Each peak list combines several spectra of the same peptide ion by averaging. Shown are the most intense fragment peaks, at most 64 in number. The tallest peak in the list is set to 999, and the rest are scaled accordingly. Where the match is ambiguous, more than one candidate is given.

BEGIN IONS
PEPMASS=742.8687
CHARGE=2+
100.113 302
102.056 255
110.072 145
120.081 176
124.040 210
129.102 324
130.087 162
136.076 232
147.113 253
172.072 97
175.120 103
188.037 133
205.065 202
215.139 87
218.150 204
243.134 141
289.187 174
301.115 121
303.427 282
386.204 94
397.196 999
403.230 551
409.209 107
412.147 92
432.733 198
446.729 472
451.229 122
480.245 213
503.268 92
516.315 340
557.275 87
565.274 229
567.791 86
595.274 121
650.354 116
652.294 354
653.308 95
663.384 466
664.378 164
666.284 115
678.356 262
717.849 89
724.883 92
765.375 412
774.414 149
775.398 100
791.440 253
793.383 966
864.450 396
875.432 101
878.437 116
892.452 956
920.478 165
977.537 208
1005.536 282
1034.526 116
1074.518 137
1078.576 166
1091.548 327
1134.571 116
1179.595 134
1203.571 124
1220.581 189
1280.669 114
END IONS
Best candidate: GM[+15.9949]TTTLVLGN[+0.9840]AFDK (prob. 99%)
Modifications: oxidation on M2 and deamidation on N10; Backbone bonds with an ion: 10 of 13
Explained peaks:
imm. F	120.081
y(1)-H2O	129.102
y(1)-NH3	130.087
y(1)	147.113
b(2)	205.065
y(3)	409.209
y(8)²⁺	432.733
y(4)	480.245
y(5)	595.274
y(6)	652.294
y(6) isotope	653.308
y(7)	765.375
y(8)	864.450
y(9)	977.537
y(10)	1078.576
y(12)	1280.669

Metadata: The sample was taken from Escherichia coli. The method of fragmentation was HCD.